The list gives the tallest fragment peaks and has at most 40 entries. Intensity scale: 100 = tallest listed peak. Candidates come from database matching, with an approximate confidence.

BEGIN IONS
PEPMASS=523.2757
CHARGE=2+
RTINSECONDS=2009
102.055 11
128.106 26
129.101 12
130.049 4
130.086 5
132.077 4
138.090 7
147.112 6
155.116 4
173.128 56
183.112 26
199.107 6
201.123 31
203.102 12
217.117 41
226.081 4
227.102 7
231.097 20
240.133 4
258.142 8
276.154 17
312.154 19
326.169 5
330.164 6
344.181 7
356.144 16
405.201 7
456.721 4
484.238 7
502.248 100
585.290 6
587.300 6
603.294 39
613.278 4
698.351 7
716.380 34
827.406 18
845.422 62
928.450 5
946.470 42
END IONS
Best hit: VTELTPEEK
Reliability: 99%
Formula: C45H76N10O18; Explained intensity: 83%; Bond coverage: 7 of 8; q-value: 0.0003; Stretches of unproven order: P6-E7
Interpreted peaks:
immonium E 102.055
y1-H2O 129.101
y1-NH3 130.086
y1 147.112
a2 173.128
b2-H2O 183.112
internal TP 199.107
b2 201.123
internal TE-CO 203.102
internal PE 227.102
internal TE 231.097
y2-H2O 258.142
y2 276.154
b3-H2O 312.154
internal TEL-H2O 326.169
b3 330.164
internal TEL 344.181
internal PEE 356.144
y4-H2O 484.238
y4 502.248
y5-H2O 585.290
y5 603.294
y6 716.380
y7-H2O 827.406
y7 845.422
y8-H2O 928.450
y8 946.470

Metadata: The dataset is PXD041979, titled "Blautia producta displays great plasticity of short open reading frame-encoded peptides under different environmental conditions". Origin (species): Blautia producta ATCC 27340 = DSM 2950. Experimental condition: strain: DSM 2950; genome: CP039126; material: cells; time: exponential phase; medium: YCFA; extract: low-molecular-weight fraction, basic depletion (ACN/TEAB). Protein cleavage by trypsin. Fragmentation by HCD.